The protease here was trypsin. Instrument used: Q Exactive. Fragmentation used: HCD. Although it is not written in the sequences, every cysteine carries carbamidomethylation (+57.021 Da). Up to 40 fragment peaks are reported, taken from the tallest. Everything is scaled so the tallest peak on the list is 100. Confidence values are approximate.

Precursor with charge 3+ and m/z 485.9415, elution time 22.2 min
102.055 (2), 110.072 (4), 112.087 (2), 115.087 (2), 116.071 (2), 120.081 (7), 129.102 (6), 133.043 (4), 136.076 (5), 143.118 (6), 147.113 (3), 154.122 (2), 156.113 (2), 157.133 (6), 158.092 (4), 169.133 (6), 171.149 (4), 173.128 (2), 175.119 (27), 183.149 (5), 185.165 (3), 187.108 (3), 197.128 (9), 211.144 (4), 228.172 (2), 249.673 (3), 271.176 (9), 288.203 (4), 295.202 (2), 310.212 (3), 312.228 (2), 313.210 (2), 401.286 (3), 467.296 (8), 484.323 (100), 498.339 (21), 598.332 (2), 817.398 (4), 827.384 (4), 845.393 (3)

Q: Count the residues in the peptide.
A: Residues: 13.

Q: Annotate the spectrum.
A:
m/z 175.119: y1
m/z 288.203: y2
m/z 401.286: y3
m/z 498.339: y4
m/z 249.673: y4²⁺
m/z 598.332: b6
m/z 845.393: b8
m/z 158.092: y1-NH3
m/z 271.176: y2-NH3
m/z 827.384: b8-H2O
m/z 185.165: a2
m/z 817.398: a8
m/z 112.087: immonium R-NH3
m/z 133.043: immonium C(cam)

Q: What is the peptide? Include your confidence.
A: VLRDGGCSLPILR
Conf.: 99%